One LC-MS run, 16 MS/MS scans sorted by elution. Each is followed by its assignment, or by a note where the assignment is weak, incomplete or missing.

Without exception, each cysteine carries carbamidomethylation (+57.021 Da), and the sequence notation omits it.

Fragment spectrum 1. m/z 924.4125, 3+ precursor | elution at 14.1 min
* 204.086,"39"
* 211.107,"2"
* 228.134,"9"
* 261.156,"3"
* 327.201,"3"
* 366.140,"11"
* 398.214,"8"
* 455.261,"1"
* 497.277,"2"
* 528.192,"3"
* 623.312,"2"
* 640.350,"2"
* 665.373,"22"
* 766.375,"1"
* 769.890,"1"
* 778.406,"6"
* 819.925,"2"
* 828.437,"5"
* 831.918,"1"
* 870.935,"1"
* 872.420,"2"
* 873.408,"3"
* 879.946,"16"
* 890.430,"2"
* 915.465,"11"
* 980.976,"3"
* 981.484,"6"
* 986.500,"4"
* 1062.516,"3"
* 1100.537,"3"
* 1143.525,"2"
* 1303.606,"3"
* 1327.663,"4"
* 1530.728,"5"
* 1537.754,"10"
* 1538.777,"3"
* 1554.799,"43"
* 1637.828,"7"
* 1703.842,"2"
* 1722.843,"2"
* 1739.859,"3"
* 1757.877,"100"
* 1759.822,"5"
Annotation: 261.156 (y2); 398.214 (y3); 497.277 (y4); 665.373 (y6); 828.437 (y7); 915.465 (y8); 986.500 (y9); 1100.537 (y10); 1327.663 (y12); 228.134 (b2); 327.201 (b3); 455.261 (b4); 640.350 (b6); 890.430 (b8); 211.107 (b2-NH3); 623.312 (b6-NH3); 872.420 (b8-H2O); 873.408 (b8-NH3); 204.086 (oxonium HexNAc); 366.140 (oxonium HexHexNAc); 528.192 (oxonium Hex2HexNAc); 980.976 (Y2^2); 1554.799 (Y0); 1757.877 (Y1); 981.484 (Y2^2+i)
Interpretation: VQVQN[+1216.4229]ASYPAVHNK
P(correct): 90%
Modified residues: an N-glycan of composition HexNAc2Hex5 on N5
Monoisotopic mass: 2770.2179 Da
Measured neutral mass: 2770.216 Da

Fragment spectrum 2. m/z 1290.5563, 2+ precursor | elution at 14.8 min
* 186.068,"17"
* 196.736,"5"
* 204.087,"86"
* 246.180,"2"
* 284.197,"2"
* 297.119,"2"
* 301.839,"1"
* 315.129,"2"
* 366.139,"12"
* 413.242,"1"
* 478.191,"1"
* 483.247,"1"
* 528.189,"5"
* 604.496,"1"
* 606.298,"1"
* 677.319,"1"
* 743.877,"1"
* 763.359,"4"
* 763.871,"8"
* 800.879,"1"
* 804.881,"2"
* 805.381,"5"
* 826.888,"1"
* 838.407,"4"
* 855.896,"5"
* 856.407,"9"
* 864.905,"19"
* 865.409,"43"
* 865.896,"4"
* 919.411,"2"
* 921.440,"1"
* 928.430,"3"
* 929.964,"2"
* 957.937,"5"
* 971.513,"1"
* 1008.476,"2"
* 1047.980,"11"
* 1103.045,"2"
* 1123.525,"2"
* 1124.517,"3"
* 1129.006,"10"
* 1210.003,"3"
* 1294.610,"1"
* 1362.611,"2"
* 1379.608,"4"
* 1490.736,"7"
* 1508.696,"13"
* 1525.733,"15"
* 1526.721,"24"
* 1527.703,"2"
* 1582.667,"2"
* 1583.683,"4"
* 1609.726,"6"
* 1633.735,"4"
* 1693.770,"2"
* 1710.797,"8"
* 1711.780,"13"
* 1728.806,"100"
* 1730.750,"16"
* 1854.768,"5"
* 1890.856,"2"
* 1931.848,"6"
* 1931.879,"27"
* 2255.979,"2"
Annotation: 246.180 (y2); 315.129 (b3); 478.191 (b4); 606.298 (b5); 677.319 (b6); 1379.608 (b12); 297.119 (b3-H2O); 1362.611 (b12-NH3); 204.087 (oxonium HexNAc); 366.139 (oxonium HexHexNAc); 528.189 (oxonium Hex2HexNAc); 763.359 (Y0^2); 864.905 (Y1^2); 1525.733 (Y0); 1728.806 (Y1); 1931.879 (Y2); 2255.979 (Y4)
Interpretation: EGQYKAN[+1054.3700]SSEWVK
P(correct): 90%
Modified residues: an N-glycan of composition HexNAc2Hex4 on N7
Monoisotopic mass: 2579.0909 Da
Measured neutral mass: 2579.098 Da

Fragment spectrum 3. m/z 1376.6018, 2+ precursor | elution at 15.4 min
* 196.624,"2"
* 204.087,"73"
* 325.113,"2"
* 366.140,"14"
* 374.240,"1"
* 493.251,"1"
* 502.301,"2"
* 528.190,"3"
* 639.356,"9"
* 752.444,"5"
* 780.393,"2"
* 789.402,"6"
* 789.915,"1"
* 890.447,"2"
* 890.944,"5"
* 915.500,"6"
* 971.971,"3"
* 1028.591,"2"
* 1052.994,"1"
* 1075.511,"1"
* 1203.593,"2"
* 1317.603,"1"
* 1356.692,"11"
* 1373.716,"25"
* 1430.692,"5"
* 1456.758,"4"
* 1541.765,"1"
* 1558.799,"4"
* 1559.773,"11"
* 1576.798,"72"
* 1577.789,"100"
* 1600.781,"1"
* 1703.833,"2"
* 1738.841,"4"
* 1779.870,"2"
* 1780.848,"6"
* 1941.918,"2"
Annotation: 374.240 (y3); 502.301 (y4); 639.356 (y5); 752.444 (y6); 915.500 (y7); 1028.591 (y8); 204.087 (oxonium HexNAc); 366.140 (oxonium HexHexNAc); 528.190 (oxonium Hex2HexNAc); 890.447 (Y2^2); 1373.716 (Y0); 1576.798 (Y1); 1779.870 (Y2); 1941.918 (Y3); 493.251 (internal LHQN); 1577.789 (Y1+i)
Interpretation: GN[+1378.4757]SSLYLHQNIK
P(correct): 90%
Modified residues: an N-glycan of composition HexNAc2Hex6 on N2
Monoisotopic mass: 2751.1856 Da
Measured neutral mass: 2751.189 Da

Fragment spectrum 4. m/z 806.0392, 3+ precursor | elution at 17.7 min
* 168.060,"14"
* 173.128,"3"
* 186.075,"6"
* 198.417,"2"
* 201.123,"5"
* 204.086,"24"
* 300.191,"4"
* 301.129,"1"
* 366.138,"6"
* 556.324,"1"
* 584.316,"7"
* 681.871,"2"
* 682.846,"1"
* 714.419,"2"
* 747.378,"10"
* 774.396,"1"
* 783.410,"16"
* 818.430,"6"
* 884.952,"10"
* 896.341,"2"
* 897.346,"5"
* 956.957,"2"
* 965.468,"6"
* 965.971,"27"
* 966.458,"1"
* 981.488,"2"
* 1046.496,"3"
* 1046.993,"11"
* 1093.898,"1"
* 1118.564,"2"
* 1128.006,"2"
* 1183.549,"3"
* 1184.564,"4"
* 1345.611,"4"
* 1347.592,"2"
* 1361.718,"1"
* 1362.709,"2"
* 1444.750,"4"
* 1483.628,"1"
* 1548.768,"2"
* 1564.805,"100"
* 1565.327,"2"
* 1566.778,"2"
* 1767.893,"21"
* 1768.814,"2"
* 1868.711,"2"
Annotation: 201.123 (b2); 300.191 (b3); 584.316 (b5); 747.378 (b6); 173.128 (a2); 556.324 (a5); 186.075 (oxonium HexNAc-H2O); 204.086 (oxonium HexNAc); 366.138 (oxonium HexHexNAc); 965.468 (Y3^2); 1046.496 (Y4^2); 1361.718 (Y0); 1564.805 (Y1); 1767.893 (Y2); 301.129 (internal HY)
Interpretation: SIVFHYPN[+1054.3700]KTR
P(correct): 90%
Modified residues: an N-glycan of composition HexNAc2Hex4 on N8
Monoisotopic mass: 2415.0952 Da
Measured neutral mass: 2415.096 Da

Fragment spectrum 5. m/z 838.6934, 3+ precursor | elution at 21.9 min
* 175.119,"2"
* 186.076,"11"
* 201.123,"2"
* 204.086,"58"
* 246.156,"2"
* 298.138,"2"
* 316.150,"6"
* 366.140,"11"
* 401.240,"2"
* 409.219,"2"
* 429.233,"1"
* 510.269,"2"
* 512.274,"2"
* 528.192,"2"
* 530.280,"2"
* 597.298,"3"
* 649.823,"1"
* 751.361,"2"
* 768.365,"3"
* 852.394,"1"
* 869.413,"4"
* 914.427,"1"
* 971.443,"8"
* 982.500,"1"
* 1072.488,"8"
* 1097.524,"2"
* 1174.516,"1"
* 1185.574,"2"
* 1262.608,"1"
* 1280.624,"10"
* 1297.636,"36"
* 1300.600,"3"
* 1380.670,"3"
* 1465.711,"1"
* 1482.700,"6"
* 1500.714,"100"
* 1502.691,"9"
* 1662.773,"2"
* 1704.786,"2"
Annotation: 175.119 (y1); 246.156 (y2); 409.219 (y3); 510.269 (y4); 597.298 (y5); 768.365 (y7); 869.413 (y8); 982.500 (y9); 1097.524 (y10); 201.123 (b2); 316.150 (b3); 429.233 (b4); 530.280 (b5); 852.394 (y8-NH3); 298.138 (b3-H2O); 512.274 (b5-H2O); 401.240 (a4); 186.076 (oxonium HexNAc-H2O); 204.086 (oxonium HexNAc); 366.140 (oxonium HexHexNAc); 528.192 (oxonium Hex2HexNAc); 1297.636 (Y0); 1500.714 (Y1)
Interpretation: LSDLTGN[+1216.4229]STYAR
P(correct): 90%
Modified residues: an N-glycan of composition HexNAc2Hex5 on N7
Monoisotopic mass: 2513.0539 Da
Measured neutral mass: 2513.058 Da

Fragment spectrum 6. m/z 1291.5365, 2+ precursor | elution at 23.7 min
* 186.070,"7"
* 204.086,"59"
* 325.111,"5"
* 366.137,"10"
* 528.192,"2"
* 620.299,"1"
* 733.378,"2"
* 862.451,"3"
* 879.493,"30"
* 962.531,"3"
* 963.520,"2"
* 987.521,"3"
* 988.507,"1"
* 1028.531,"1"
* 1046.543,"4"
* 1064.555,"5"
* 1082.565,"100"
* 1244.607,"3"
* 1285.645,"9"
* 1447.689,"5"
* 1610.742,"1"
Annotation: 620.299 (b5); 733.378 (b6); 204.086 (oxonium HexNAc); 366.137 (oxonium HexHexNAc); 528.192 (oxonium Hex2HexNAc); 879.493 (Y0); 1082.565 (Y1); 1285.645 (Y2); 1447.689 (Y3)
Interpretation: N[+1702.5813]YTQLLK
P(correct): 90%
Modified residues: an N-glycan of composition HexNAc2Hex8 on N1
Monoisotopic mass: 2581.0675 Da
Measured neutral mass: 2581.058 Da

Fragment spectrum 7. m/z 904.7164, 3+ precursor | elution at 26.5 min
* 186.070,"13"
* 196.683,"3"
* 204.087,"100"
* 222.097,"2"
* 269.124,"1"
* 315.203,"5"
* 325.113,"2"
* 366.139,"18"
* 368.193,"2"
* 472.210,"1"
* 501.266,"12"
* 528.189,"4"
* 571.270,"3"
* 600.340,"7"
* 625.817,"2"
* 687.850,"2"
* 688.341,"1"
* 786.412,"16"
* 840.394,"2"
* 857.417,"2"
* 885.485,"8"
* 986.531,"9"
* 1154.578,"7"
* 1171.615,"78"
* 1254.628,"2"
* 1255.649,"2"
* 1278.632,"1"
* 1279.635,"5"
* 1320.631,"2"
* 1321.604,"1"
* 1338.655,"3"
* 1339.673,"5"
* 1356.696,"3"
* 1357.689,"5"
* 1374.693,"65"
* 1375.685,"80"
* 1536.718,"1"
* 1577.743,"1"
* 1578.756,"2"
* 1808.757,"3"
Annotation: 315.203 (y3); 501.266 (y5); 600.340 (y6); 786.412 (y7); 885.485 (y8); 986.531 (y9); 857.417 (b8); 269.124 (b3-H2O); 368.193 (b4-H2O); 840.394 (b8-NH3); 204.087 (oxonium HexNAc); 366.139 (oxonium HexHexNAc); 528.189 (oxonium Hex2HexNAc); 687.850 (Y1^2); 1171.615 (Y0); 1374.693 (Y1); 1375.685 (Y1+i)
Interpretation: N[+1540.5285]ATVWVGEPAK
P(correct): 90%
Modified residues: an N-glycan of composition HexNAc2Hex7 on N1
Monoisotopic mass: 2711.1318 Da
Measured neutral mass: 2711.127 Da

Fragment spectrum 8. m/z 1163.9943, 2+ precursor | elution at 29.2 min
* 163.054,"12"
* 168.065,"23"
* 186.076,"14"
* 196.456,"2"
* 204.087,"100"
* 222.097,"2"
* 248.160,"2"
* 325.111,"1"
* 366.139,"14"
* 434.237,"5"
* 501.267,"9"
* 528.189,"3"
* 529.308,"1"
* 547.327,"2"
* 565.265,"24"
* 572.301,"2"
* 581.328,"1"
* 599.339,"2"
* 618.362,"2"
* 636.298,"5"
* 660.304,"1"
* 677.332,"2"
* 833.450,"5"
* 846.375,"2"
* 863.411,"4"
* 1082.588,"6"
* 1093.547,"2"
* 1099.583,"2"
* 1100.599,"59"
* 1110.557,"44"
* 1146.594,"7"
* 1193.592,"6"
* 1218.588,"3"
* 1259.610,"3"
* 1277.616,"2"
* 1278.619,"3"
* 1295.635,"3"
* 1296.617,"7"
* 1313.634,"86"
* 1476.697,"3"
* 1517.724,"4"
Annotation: 248.160 (y2); 434.237 (y3); 547.327 (y4); 618.362 (y5); 833.450 (y7); 677.332 (b6); 863.411 (b7); 529.308 (y4-H2O); 660.304 (b6-NH3); 846.375 (b7-NH3); 168.065 (oxonium HexNAc-2H2O); 186.076 (oxonium HexNAc-H2O); 204.087 (oxonium HexNAc); 366.139 (oxonium HexHexNAc); 528.189 (oxonium Hex2HexNAc); 1110.557 (Y0); 1313.634 (Y1)
Interpretation: N[+1216.4229]YSQALWTK
P(correct): 90%
Modified residues: an N-glycan of composition HexNAc2Hex5 on N1
Monoisotopic mass: 2325.9734 Da
Measured neutral mass: 2325.974 Da

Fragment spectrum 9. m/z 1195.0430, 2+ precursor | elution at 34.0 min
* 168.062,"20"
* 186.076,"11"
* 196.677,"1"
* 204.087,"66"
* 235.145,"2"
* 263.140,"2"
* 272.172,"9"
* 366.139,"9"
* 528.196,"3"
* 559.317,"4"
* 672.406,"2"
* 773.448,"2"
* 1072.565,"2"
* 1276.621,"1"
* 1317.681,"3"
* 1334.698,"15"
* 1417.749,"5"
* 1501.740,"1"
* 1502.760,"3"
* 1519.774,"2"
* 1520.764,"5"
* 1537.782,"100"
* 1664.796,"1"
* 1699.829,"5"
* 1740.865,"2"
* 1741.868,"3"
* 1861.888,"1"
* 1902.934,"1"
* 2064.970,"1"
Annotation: 272.172 (y2); 559.317 (y5); 672.406 (y6); 773.448 (y7); 1072.565 (y10); 263.140 (b2); 235.145 (a2); 186.076 (oxonium HexNAc-H2O); 204.087 (oxonium HexNAc); 366.139 (oxonium HexHexNAc); 528.196 (oxonium Hex2HexNAc); 1334.698 (Y0); 1537.782 (Y1); 1740.865 (Y2); 1902.934 (Y3); 2064.970 (Y4); 1741.868 (Y2+i)
Interpretation: YVAN[+1054.3700]NTLSSIPR
P(correct): 90%
Modified residues: an N-glycan of composition HexNAc2Hex4 on N4
Monoisotopic mass: 2388.0691 Da
Measured neutral mass: 2388.071 Da

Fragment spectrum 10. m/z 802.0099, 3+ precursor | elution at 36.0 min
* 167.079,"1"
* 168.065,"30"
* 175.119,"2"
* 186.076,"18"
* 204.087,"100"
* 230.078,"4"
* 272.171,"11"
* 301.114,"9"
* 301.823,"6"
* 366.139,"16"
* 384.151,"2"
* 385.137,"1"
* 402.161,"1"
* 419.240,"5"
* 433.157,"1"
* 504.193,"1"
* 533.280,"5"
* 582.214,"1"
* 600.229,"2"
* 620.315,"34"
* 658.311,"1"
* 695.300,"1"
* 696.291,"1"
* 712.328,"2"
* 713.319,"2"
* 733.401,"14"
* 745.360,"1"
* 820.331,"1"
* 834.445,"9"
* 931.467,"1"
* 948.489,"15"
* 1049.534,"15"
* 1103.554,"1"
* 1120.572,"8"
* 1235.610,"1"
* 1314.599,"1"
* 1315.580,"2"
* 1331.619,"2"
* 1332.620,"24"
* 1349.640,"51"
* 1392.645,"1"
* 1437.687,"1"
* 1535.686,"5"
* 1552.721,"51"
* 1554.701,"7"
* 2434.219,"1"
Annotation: 175.119 (y1); 272.171 (y2); 419.240 (y3); 533.280 (y4); 620.315 (y5); 733.401 (y6); 834.445 (y7); 948.489 (y8); 1049.534 (y9); 1120.572 (y10); 230.078 (b2); 301.114 (b3); 402.161 (b4); 931.467 (y8-NH3); 1103.554 (y10-NH3); 384.151 (b4-H2O); 385.137 (b4-NH3); 600.229 (b6-NH3); 712.328 (b7-H2O); 168.065 (oxonium HexNAc-2H2O); 186.076 (oxonium HexNAc-H2O); 204.087 (oxonium HexNAc); 366.139 (oxonium HexHexNAc); 1349.640 (Y0); 1552.721 (Y1)
Interpretation: DN[+1054.3700]ATNTISNFPR
P(correct): 90%
Modified residues: an N-glycan of composition HexNAc2Hex4 on N2
Monoisotopic mass: 2403.0072 Da
Measured neutral mass: 2403.008 Da

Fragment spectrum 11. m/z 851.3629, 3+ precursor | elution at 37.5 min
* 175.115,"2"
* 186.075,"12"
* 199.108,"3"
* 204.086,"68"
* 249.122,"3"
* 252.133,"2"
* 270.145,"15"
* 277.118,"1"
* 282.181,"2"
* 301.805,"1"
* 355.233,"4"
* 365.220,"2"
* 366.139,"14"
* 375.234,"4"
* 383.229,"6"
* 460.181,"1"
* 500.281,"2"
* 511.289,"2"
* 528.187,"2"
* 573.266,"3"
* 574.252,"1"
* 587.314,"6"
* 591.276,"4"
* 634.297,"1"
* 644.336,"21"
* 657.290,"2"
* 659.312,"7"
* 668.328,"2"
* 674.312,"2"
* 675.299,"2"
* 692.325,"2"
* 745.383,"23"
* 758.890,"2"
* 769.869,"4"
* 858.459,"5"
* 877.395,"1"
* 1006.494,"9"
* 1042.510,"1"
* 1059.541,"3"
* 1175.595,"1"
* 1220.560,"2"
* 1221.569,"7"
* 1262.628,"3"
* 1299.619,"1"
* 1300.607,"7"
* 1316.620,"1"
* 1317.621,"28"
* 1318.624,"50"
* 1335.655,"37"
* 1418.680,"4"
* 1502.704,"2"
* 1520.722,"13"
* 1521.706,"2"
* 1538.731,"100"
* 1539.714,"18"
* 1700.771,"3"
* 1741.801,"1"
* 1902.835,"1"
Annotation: 375.234 (y3); 587.314 (y5); 644.336 (y6); 745.383 (y7); 858.459 (y8); 1059.541 (y10); 277.118 (b2); 591.276 (b5); 692.325 (b6); 1042.510 (y10-NH3); 460.181 (b4-H2O); 573.266 (b5-H2O); 574.252 (b5-NH3); 674.312 (b6-H2O); 675.299 (b6-NH3); 249.122 (a2); 186.075 (oxonium HexNAc-H2O); 204.086 (oxonium HexNAc); 366.139 (oxonium HexHexNAc); 528.187 (oxonium Hex2HexNAc); 668.328 (Y0^2); 769.869 (Y1^2); 1335.655 (Y0); 1538.731 (Y1); 1741.801 (Y2)
Interpretation: EFSN[+1216.4229]LTGPDSIR
P(correct): 90%
Modified residues: an N-glycan of composition HexNAc2Hex5 on N4
Monoisotopic mass: 2551.0695 Da
Measured neutral mass: 2551.067 Da

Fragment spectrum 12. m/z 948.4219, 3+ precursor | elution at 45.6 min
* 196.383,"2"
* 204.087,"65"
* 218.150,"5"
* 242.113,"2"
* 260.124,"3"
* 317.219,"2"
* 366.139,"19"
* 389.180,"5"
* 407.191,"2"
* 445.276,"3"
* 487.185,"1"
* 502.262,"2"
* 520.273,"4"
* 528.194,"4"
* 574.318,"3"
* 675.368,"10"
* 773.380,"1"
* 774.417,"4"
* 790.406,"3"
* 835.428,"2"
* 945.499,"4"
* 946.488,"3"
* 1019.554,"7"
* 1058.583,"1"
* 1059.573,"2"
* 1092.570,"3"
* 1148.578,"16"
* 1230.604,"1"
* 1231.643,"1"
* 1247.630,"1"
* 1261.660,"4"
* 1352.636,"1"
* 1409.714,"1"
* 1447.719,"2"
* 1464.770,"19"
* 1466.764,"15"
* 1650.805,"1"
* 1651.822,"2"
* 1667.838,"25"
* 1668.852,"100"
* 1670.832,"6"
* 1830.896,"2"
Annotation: 218.150 (y2); 317.219 (y3); 445.276 (y4); 574.318 (y5); 675.368 (y6); 945.499 (y9); 1058.583 (y10); 260.124 (b3); 407.191 (b4); 520.273 (b5); 790.406 (b8); 1247.630 (b12); 242.113 (b3-H2O); 389.180 (b4-H2O); 502.262 (b5-H2O); 773.380 (b8-NH3); 1230.604 (b12-NH3); 204.087 (oxonium HexNAc); 366.139 (oxonium HexHexNAc); 528.194 (oxonium Hex2HexNAc); 1464.770 (Y0); 1667.838 (Y1)
Interpretation: SATFLGN[+1378.4757]VTEQVAK
P(correct): 90%
Modified residues: an N-glycan of composition HexNAc2Hex6 on N7
Monoisotopic mass: 2842.2377 Da
Measured neutral mass: 2842.244 Da

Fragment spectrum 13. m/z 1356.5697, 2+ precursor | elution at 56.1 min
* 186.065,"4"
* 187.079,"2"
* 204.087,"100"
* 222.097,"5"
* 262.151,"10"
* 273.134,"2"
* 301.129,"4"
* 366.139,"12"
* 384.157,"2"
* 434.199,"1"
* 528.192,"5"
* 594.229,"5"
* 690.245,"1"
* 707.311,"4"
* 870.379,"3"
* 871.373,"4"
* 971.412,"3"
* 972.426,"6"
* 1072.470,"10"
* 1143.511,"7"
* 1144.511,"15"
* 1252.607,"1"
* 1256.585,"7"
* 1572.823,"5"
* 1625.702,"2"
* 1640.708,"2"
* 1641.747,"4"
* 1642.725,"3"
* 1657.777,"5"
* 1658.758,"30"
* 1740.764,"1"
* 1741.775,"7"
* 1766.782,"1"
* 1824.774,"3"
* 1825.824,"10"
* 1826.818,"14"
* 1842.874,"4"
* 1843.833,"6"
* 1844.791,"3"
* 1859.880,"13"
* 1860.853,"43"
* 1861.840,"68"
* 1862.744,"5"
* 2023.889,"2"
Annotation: 262.151 (y2); 434.199 (y4); 594.229 (y5); 707.311 (y6); 870.379 (y7); 1072.470 (y9); 1143.511 (y10); 1256.585 (y11); 301.129 (b2); 273.134 (a2); 204.087 (oxonium HexNAc); 366.139 (oxonium HexHexNAc); 528.192 (oxonium Hex2HexNAc); 1657.777 (Y0); 1860.853 (Y1)
Interpretation: N[+1054.3700]WTLATTYICGDSR
P(correct): 90%
Modified residues: an N-glycan of composition HexNAc2Hex4 on N1
Monoisotopic mass: 2711.1266 Da
Measured neutral mass: 2711.125 Da

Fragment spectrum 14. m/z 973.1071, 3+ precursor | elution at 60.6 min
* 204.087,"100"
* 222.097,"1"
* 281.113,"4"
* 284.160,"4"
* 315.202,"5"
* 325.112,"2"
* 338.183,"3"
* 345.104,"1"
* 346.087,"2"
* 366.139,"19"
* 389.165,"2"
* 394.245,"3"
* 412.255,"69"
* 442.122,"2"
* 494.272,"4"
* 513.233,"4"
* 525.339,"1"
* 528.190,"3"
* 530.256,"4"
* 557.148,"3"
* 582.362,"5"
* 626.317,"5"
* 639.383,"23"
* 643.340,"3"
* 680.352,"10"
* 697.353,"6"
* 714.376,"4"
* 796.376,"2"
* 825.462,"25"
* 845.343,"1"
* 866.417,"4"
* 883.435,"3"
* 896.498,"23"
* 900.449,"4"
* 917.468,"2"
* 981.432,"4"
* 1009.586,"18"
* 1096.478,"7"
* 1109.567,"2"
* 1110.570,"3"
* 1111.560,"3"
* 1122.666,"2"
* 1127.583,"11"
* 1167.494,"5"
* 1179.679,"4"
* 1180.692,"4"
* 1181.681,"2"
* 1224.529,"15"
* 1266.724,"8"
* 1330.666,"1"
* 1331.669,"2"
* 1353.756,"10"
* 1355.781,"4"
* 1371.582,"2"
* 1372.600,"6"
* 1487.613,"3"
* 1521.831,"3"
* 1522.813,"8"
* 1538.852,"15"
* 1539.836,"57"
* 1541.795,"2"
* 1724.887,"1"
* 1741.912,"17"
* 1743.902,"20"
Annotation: nothing assigned
Interpretation: no confident match
Measured neutral mass: 2916.299 Da

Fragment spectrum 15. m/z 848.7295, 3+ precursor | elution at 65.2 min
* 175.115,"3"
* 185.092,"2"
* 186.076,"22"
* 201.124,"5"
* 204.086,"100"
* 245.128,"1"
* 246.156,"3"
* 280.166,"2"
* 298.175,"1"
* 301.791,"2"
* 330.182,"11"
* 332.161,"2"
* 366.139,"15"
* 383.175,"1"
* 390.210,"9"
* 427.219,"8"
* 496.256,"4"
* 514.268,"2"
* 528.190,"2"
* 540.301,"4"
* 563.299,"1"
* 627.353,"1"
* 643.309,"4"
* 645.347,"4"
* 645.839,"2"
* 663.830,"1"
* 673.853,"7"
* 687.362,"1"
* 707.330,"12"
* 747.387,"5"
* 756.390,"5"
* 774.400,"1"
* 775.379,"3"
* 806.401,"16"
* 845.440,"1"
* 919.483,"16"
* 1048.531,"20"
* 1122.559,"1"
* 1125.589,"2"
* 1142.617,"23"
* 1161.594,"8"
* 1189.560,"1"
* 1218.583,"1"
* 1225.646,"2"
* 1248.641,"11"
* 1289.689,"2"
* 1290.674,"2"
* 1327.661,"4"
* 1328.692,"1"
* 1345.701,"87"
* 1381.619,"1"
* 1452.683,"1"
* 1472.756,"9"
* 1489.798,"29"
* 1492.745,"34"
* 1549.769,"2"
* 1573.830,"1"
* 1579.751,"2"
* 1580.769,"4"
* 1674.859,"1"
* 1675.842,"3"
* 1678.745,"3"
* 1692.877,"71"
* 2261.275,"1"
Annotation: 246.156 (y2); 390.210 (y4); 845.440 (y8); 1142.617 (y11); 1289.689 (y12); 645.347 (y12^2); 201.124 (b2); 774.400 (b7); 1125.589 (y11-NH3); 563.299 (y11-NH3^2); 330.182 (b3-H2O); 514.268 (b5-H2O); 627.353 (b6-H2O); 756.390 (b7-H2O); 186.076 (oxonium HexNAc-H2O); 204.086 (oxonium HexNAc); 366.139 (oxonium HexHexNAc); 528.190 (oxonium Hex2HexNAc); 1489.798 (Y0); 1692.877 (Y1); 185.092 (internal PS); 245.128 (internal FP); 280.166 (internal PSL-H2O); 298.175 (internal PSL); 332.161 (internal SFP); 427.219 (internal PSLE); 540.301 (internal PSLEI)
Interpretation: ISFPSLEIVN[+1054.3700]GSAR
P(correct): 90%
Modified residues: an N-glycan of composition HexNAc2Hex4 on N10
Monoisotopic mass: 2543.1637 Da
Measured neutral mass: 2543.167 Da

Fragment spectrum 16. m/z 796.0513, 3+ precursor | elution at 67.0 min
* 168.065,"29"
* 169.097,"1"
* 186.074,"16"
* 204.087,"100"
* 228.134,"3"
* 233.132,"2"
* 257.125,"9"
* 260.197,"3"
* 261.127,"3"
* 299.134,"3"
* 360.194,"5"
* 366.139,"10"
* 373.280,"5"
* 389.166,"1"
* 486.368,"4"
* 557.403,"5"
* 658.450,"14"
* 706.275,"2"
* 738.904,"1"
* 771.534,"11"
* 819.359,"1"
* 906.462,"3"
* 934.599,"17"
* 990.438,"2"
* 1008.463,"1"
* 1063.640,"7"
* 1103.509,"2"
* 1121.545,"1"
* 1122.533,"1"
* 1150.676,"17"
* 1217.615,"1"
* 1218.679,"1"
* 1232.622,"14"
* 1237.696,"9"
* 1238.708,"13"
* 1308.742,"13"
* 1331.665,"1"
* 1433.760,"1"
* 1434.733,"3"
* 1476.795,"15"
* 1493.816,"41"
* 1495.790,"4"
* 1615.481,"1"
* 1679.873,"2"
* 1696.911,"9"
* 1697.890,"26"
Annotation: 260.197 (y2); 373.280 (y3); 486.368 (y4); 557.403 (y5); 658.450 (y6); 771.534 (y7); 934.599 (y8); 1063.640 (y9); 1150.676 (y10); 1237.696 (y11); 1308.742 (y12); 257.125 (b3); 1008.463 (b10); 1121.545 (b11); 706.275 (b7-NH3); 819.359 (b8-NH3); 1217.615 (b12-NH3); 168.065 (oxonium HexNAc-2H2O); 186.074 (oxonium HexNAc-H2O); 204.087 (oxonium HexNAc); 366.139 (oxonium HexHexNAc); 1493.816 (Y0); 1696.911 (Y1); 1238.708 (y11+i)
Interpretation: AN[+892.3172]ASSEYLTALLIK
P(correct): 90%
Modified residues: an N-glycan of composition HexNAc2Hex3 on N2
Monoisotopic mass: 2385.1309 Da
Measured neutral mass: 2385.132 Da

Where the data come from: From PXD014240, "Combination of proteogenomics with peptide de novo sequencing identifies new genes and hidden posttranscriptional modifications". This sample is of Sordaria macrospora origin. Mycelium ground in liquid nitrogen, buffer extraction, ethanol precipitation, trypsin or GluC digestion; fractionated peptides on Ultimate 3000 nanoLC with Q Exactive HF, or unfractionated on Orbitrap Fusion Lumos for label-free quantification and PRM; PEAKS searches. Experimental condition: strain: R19027 (wild type); genotype: wild type; genome: PRJNA391581; material: mycelium; time: 7 days; medium: BMM liquid medium; method: trypsin digestion, pH 8. The digest was prepared with trypsin.